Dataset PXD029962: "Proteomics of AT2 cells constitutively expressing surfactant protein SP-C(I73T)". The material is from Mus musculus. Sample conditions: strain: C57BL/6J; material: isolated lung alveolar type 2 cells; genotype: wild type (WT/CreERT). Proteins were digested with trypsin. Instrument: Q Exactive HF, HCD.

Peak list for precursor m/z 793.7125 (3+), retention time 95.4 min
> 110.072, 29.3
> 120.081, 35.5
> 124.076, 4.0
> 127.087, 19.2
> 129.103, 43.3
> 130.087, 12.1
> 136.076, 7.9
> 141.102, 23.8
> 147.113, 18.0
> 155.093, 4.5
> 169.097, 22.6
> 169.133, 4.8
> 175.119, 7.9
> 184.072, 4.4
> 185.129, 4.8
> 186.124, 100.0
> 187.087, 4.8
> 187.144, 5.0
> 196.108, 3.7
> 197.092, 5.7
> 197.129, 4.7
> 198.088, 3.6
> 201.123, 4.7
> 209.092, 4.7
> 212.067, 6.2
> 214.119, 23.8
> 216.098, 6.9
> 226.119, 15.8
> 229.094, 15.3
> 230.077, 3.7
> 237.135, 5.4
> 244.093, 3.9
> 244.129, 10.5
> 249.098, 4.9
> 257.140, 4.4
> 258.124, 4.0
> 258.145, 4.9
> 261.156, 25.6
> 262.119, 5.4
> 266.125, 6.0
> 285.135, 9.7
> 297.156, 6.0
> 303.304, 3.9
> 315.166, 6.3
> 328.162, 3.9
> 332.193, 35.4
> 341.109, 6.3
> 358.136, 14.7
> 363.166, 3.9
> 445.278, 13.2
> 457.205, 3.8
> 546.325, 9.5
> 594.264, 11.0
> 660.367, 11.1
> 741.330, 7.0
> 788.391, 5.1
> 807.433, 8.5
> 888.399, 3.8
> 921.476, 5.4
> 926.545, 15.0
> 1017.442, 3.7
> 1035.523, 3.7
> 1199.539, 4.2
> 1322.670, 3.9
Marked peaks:
- 147.113: y1
- 261.156: y2
- 332.193: y3
- 445.278: y4
- 546.325: y5
- 660.367: y6
- 807.433: y7
- 921.476: y8
- 1035.523: y9
- 214.119: b2
- 328.162: b3
- 129.103: y1-H2O
- 130.087: y1-NH3
- 244.129: y2-NH3
- 315.166: y3-NH3
- 196.108: b2-H2O
- 197.092: b2-NH3
- 186.124: a2
- 185.129: internal IA
- 198.088: internal NT-H2O
- 216.098: internal NT
- 229.094: internal NN
- 237.135: internal VH
- 244.093: internal NE
- 257.140: internal HF-CO
- 262.119: internal NF
- 285.135: internal HF
- 358.136: internal NNE
- 363.166: internal FNT
- 457.205: internal VNNE
- 110.072: imm(H)
- 120.081: imm(F)
Likeliest peptide: NVNNEVHFFENNNFNTIANK (prob. 0.99)
Theoretical neutral mass: 2378.1040 Da; Intensity explained: 67%; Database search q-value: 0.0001; Source protein: Eukaryotic translation initiation factor 2A (Eif2a, Q8BJW6); Position in protein: 145-164; Protein's organism: Mus musculus; Observed mass: 2378.116 Da